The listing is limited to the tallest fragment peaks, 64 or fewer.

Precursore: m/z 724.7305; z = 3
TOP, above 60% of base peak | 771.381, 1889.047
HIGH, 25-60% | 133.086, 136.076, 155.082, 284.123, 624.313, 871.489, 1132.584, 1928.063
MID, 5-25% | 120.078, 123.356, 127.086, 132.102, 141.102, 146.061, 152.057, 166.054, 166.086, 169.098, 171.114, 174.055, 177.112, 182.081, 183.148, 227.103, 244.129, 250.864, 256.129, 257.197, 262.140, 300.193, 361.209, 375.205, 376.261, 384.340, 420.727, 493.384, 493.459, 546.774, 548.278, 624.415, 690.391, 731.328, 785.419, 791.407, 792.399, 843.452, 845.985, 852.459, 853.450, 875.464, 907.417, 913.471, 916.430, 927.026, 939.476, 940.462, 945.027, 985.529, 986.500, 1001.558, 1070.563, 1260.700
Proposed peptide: GPEPTGFLLKFNPSLNVVDK 90%
PTMs: none | Chemical formula: C101H158N24O29 | Calculated monoisotopic mass: 2171.1627 Da | Precursor error: +3.2 ppm | Matched intensity: 37% | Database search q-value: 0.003 | Protein: Palmitoyltransferase ZDHHC13 (ZDHHC13, Q8IUH4) | Protein positions: 195-214 | Neutral mass: 2171.170 Da | Order taken from the database: G1-P2, P4-T5, G6-L9, P13-V17, D19-K20
Fragment ions: 262.14 y2, 361.21 y3, 871.49 y8, 985.53 y9, 1132.58 y10, 1260.70 y11, 845.99 y15 2+, 1889.05 y17, 945.03 y17 2+, 155.08 b2, 284.12 b3, 244.13 y2-H2O, 791.41 b15-NH3 2+, 127.09 a2, 256.13 a3, 120.08 Imm-F

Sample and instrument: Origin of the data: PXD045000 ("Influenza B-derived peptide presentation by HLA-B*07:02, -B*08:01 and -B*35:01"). Biological source: Homo sapiens. Sample conditions: strain: C1R.B*35:01; material: B-lymphoblastoid cells; genotype: transfected with HLA-B*35:01; treatment: uninfected; extract: HLA class I peptides immunopurified with W6/32 antibody; fraction: pool 9. Peptides analyzed as is, no protease digest. Instrument for these spectra: Q Exactive.